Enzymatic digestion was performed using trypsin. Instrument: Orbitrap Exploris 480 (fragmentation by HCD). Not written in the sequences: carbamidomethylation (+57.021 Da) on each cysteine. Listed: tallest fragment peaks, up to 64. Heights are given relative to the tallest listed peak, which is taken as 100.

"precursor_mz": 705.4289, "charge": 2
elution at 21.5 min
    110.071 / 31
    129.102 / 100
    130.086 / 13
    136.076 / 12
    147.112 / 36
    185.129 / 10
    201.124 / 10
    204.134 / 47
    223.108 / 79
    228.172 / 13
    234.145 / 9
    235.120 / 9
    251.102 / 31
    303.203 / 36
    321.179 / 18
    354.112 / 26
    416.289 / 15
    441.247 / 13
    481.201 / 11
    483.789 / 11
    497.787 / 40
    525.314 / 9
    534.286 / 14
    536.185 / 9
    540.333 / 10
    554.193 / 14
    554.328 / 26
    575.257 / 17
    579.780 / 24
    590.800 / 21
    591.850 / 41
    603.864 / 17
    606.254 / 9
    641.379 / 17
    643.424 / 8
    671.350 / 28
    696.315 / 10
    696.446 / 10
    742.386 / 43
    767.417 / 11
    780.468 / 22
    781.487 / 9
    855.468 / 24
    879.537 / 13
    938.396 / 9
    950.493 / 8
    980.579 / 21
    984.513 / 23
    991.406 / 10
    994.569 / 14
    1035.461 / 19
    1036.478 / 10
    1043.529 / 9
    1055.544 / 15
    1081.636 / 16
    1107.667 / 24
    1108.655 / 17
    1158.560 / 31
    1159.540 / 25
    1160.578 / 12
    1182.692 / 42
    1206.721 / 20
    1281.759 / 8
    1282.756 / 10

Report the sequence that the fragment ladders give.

Converting the precursor at m/z 705.4289 (2+) to neutral mass gives 1408.843 Da.

y ladder (C-terminus first), start = water + proton (19.018):
y1 147.112: +128.094 = K
y2 204.134: +57.022 = G
y3 303.203: +99.069 = V
y4 416.289: +113.086 = L/I
y6 643.424: +227.135 = a gap that fits A + R, or L/I + N, or Q + V (order open)
y7 780.468: +137.044 = H
y8 879.537: +99.069 = V
y9 980.579: +101.042 = T
y10 1081.636: +101.057 = T
y11 1182.692: +101.056 = T
y12 1281.759: +99.067 = V
What is left from the last y ion to MH+: 128.09 = K

b series, reading in from the N-terminus, initial value a proton (1.007):
b2 228.172: +227.165 = a gap that fits K + V (order open)
b(n) 994.569: +766.397 = residues left unassigned
b(n) 1107.667: +113.098 = L/I
b(n) 1206.721: +99.054 = V
Final b -> MH+ less water: 185.12 = a gap that fits G + K (order open)

Reading, N- to C-terminus: KVTTTVH[gap 227.135]LVGK (unresolved stretches are given as masses). L stands for leucine or isoleucine, which have the same mass.

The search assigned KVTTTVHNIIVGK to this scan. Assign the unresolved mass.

The gap of 227.135 is NI, calculated 227.127.
Its calculated mass is 1408.840 Da, and the precursor gives 1408.843.

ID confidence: 99%
Explained peaks:
| m/z | ion |
|---|---|
| 110.07 | imm H |
| 129.10 | y1-H2O+ |
| 130.09 | y1-NH3+ |
| 147.11 | y1+ |
| 201.12 | int(VT) |
| 204.13 | y2+ |
| 228.17 | b2+ |
| 303.20 | y3+ |
| 416.29 | y4+ |
| 441.25 | b8++ |
| 497.79 | b9++ |
| 554.33 | b10++ |
| 591.85 | y11++ |
| 603.86 | b11++ |
| 641.38 | y12++ |
| 643.42 | y6+ |
| 780.47 | y7+ |
| 879.54 | y8+ |
| 980.58 | y9+ |
| 994.57 | b9+ |
| 1081.64 | y10+ |
| 1107.67 | b10+ |
| 1182.69 | y11+ |
| 1206.72 | b11+ |
| 1281.76 | y12+ |
| 1282.76 | y12+ isotope |